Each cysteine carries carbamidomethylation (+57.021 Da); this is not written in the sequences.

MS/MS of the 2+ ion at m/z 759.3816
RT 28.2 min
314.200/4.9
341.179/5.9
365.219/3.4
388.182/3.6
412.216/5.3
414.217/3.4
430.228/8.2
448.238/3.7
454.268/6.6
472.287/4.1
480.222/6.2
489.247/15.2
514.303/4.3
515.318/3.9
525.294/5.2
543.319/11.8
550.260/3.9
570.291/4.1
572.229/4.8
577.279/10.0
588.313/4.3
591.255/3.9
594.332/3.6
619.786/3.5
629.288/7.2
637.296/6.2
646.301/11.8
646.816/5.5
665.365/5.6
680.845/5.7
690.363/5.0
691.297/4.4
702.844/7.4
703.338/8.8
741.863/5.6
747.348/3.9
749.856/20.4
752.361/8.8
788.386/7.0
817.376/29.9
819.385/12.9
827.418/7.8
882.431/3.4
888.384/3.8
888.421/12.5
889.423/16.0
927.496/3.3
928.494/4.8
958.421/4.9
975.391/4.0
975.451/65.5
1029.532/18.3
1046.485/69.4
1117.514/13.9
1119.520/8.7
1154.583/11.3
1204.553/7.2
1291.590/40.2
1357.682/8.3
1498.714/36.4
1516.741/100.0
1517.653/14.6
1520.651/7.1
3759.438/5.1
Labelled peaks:
| m/z | ion |
|---|---|
| 489.247 | y4 |
| 588.313 | y5 |
| 703.338 | y6 |
| 817.376 | y7 |
| 888.421 | y8 |
| 975.451 | y9 |
| 1046.485 | y10 |
| 1117.514 | y11 |
| 1204.553 | y12 |
| 1291.590 | y13 |
| 646.301 | y13²⁺ |
| 702.844 | y14²⁺ |
| 543.319 | b6 |
| 1029.532 | b11 |
| 570.291 | y5-H2O |
| 958.421 | y9-NH3 |
| 550.260 | y11-H2O²⁺ |
| 637.296 | y13-H2O²⁺ |
| 454.268 | b5-H2O |
| 525.294 | b6-H2O |
| 515.318 | a6 |
Proposed sequence: LLSSAASANDVNEAR (0.99)
Mods: none
Theoretical neutral mass: 1516.7481 Da
Share of listed intensity explained: 46%
Cleavages seen: 11 of 14
Residues the ladder does not order: N12-R15

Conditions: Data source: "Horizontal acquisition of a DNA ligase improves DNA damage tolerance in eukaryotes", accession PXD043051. The sample material stems from Adineta vaga. Recorded for this sample: material: whole animal soluble protein extract. The peptides come from proteins digested with trypsin. Analysis was carried out on timsTOF Pro.